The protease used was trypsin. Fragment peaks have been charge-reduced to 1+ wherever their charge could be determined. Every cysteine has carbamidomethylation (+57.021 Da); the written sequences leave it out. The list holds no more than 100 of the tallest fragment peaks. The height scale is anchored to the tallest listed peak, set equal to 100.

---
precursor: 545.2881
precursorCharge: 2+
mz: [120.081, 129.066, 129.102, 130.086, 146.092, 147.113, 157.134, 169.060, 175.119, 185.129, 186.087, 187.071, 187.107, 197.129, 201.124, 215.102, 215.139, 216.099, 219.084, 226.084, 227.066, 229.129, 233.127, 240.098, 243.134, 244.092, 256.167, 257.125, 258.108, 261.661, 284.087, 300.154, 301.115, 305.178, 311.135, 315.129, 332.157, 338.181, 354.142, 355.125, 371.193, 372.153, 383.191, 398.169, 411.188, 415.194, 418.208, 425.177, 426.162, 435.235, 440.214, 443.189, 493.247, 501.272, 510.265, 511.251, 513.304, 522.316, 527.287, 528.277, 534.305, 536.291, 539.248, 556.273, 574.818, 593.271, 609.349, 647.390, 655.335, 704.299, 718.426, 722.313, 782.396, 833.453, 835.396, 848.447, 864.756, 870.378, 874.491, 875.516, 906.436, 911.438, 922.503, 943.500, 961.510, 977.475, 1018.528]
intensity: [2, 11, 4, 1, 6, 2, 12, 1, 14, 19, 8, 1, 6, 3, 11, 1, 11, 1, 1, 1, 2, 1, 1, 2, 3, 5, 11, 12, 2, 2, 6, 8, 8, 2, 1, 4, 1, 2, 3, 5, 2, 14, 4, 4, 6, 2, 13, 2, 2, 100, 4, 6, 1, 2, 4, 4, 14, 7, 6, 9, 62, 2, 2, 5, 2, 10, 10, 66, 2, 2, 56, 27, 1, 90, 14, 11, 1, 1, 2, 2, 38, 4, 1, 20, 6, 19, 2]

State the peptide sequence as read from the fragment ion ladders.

A precursor at m/z 545.2881 with charge 2+ means a neutral mass of 1088.562 Da.

y series (read from the C-terminus; start 19.018, water plus a proton):
y1 175.119: +156.101 = R
y2 338.181: +163.062 = Y
y3 435.235: +97.054 = P
y4 534.305: +99.070 = V
y5 647.390: +113.085 = L/I
y6 718.426: +71.036 = A
y7 833.453: +115.027 = D
y8 961.510: +128.057 = Q
y9 1018.528: +57.018 = G
Whole peptide (MH+) minus the last y ion: 71.04 = A

We read the b series from the N-terminus, starting from a proton (1.007):
b ion 129.066: +128.059 = maybe Q, or A + G; order not shown
b ion 257.125: +128.059 = Q
b ion 372.153: +115.028 = D
b ion 443.189: +71.036 = A
b ion 556.273: +113.084 = L/I
b ion 655.335: +99.062 = V
Delta mass, final b ion to full peptide (MH+ minus water): 416.22 = an open gap

The spectrum is assigned to AGQDALVPYR, calculated mass 1088.561 Da. Telling L from I takes more than these masses.

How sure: very strong
Assignments: b2 129.07; internal AL-CO 157.13; y1 175.12; internal AL 185.13; internal GQ 186.09; internal DA 187.07; internal VP 197.13; internal QD-CO 216.10; a3 229.13; b3-NH3 240.10; internal QD 244.09; b3 257.13; internal DAL 300.15; internal GQD 301.12; internal QDA 315.13; y2 338.18; b4-H2O 354.14; b4-NH3 355.13; b4 372.15; a5 415.19; y3-NH3 418.21; b5-H2O 425.18; b5-NH3 426.16; y3 435.24; b5 443.19; a6 528.28; y4 534.31; b6-NH3 539.25; b6 556.27; y5 647.39; b7 655.34; y6 718.43; y7 833.45; y8-H2O 943.50; y8 961.51; y9 1018.53